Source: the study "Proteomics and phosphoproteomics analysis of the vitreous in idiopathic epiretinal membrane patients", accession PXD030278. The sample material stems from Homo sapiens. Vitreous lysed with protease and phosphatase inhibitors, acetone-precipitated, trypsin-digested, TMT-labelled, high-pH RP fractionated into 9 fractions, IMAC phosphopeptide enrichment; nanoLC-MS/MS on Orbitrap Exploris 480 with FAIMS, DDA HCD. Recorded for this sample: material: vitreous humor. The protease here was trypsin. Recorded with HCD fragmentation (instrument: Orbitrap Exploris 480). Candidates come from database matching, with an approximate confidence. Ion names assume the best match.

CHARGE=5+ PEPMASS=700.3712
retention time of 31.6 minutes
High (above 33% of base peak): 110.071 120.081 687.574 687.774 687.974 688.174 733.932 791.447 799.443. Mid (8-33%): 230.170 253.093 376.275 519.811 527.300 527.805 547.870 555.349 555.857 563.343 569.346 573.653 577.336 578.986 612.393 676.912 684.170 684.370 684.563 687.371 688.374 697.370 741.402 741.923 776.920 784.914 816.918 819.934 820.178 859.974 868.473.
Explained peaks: y1 376.275, y5++ 547.870, y6++ 612.393, y7++ 676.912, y8++ 733.932, y9++ 791.447, y10++ 859.974, y10+++ 573.653, b7++ 527.805, b8++ 577.336, b12++ 816.918, parent-CH4SO^5 687.574, H immonium 110.071, F immonium 120.081, cleaved tag 230.170, parent-CH4SO^5 M+1 687.774, parent-CH4SO^5 M+2 687.974, parent-CH4SO^5 M+3 688.174
Assignment: [+229.1629]-LVRP[+15.9949]EVDVM[+15.9949]C[+57.0215]TAFHDNEETFLK[+229.1629]K[+229.1629], probability 0.30
Observed mass: 3496.820 Da